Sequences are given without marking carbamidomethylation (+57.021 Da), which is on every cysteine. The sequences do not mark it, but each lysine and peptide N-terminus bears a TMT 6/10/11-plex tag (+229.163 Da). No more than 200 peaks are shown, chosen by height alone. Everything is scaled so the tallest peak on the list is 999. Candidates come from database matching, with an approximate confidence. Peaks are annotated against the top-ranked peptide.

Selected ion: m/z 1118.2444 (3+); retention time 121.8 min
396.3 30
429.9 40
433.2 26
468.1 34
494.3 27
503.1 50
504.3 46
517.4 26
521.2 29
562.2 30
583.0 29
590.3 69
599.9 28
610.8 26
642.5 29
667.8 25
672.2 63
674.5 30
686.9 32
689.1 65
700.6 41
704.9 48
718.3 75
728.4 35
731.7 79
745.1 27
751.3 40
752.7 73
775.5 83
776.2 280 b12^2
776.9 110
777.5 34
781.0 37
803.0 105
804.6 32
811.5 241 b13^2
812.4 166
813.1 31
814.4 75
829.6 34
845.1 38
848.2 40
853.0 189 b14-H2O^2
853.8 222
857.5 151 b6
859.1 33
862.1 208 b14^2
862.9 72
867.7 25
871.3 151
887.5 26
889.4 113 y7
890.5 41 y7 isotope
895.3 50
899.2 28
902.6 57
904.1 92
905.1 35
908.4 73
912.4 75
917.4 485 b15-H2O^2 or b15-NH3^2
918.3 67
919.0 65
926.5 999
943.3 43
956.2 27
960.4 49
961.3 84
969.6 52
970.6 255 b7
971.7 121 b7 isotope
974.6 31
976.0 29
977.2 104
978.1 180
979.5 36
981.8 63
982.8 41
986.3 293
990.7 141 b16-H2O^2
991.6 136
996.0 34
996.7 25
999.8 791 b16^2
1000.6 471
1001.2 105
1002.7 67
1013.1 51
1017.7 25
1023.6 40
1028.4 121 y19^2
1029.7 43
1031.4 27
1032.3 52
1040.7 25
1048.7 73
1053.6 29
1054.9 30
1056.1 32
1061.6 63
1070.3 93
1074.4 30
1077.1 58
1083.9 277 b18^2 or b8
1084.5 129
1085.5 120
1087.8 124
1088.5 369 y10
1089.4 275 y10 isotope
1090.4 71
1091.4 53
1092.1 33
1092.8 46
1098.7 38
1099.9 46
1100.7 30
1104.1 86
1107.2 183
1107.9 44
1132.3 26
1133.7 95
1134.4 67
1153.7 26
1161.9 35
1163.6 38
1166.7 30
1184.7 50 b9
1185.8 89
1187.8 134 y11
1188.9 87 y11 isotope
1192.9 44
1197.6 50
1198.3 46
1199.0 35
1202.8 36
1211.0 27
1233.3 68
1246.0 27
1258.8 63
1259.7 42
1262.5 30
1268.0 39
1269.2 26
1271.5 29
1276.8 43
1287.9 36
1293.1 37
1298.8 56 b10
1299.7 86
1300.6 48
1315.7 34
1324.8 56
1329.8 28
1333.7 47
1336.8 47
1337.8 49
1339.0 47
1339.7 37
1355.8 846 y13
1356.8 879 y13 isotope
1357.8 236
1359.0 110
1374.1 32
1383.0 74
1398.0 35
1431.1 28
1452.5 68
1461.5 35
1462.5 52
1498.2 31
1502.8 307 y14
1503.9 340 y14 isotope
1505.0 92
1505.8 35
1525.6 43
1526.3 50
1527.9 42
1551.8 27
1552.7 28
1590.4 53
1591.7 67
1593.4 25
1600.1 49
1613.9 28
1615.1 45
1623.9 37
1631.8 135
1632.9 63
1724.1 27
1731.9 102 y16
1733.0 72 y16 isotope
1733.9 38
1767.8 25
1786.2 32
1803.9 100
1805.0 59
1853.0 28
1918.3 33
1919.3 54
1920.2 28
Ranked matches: {"LCSPGLIITNHDATQFPAVGAASIQEEQR": "firm"}
Modifications: only the fixed ones
Matched intensity: 39%
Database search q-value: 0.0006
From protein: protein-tyrosine-phosphatase (PAPYR_3246, A0ABQ8UN49)
Protein's organism: Paratrimastix pyriformis
Order not fixed by the main ion series: L1-L6, I8-T9, H11-D12, P17-A18, G20-A22, S23-R29

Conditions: The sample is from Paratrimastix pyriformis. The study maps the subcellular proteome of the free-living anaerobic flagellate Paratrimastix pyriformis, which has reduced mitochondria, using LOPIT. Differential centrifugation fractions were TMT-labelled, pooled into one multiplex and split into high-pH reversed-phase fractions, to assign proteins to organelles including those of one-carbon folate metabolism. Conditions of this sample: material: cells; tmt channels: differential centrifugation subcellular fractions (LOPIT). Protease used: trypsin. Note that the data were acquired on Orbitrap Fusion with CID fragmentation. MS2 resolution: low (0.5 m/z tolerance).